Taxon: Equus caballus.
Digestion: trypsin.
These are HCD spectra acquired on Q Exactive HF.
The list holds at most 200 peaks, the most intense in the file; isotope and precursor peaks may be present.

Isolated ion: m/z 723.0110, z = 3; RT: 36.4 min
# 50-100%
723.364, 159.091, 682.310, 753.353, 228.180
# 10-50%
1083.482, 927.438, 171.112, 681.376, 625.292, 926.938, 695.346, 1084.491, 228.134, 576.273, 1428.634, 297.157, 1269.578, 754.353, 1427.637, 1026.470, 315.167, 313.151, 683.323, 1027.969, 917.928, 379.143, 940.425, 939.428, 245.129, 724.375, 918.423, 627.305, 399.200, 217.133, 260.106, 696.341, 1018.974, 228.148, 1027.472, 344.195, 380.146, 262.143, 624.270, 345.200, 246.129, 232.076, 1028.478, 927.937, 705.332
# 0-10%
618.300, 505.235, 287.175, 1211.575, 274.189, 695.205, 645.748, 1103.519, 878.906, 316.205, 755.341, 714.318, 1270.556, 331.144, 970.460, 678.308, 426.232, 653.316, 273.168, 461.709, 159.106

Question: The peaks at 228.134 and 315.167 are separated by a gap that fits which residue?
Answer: The difference is 87.033, which corresponds to serine (S), residue mass 87.032.

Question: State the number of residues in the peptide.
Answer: Length: 21 residues.

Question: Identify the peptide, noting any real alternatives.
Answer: {"LGGSPTNLGTWGSWAGPEHDK": "99%"}

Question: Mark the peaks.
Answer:
* 159.091 = immonium W
* 171.112 = b2
* 228.134 = b3
* 262.143 = y2
* 297.157 = b4-H2O
* 313.151 = y5^2+
* 315.167 = b4
* 399.200 = y3
* 426.232 = int PTNL
* 461.709 = y8-NH3^2+
* 625.292 = y5
* 627.305 = b7
* 682.310 = y6
* 714.318 = y13^2+
* 753.353 = y7
* 754.353 = y7 isotope
* 917.928 = y17-H2O^2+
* 918.423 = y17-H2O^2+ isotope
* 926.938 = y17^2+
* 927.438 = y17^2+ isotope
* 927.937 = y17^2+ 2nd isotope
* 939.428 = y8
* 940.425 = y8 isotope
* 970.460 = y18^2+
* 1018.974 = y20-NH3^2+
* 1026.470 = y9
* 1027.472 = y9 isotope
* 1028.478 = y9 2nd isotope
* 1083.482 = y10
* 1084.491 = y10 isotope
* 1211.575 = b13-NH3
* 1269.578 = y11
* 1427.637 = y13
* 1428.634 = y13 isotope

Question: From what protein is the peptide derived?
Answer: Glucosidase 2 subunit beta (PRKCSH, F6WTL6), residues 551 to 571.

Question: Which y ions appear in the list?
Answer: y2, y3, y5, y6, y7, y8, y9, y10, y11, y13, y17 and y18.

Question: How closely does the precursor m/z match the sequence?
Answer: By calculation the m/z is 723.0116, which means an error of -0.9 ppm.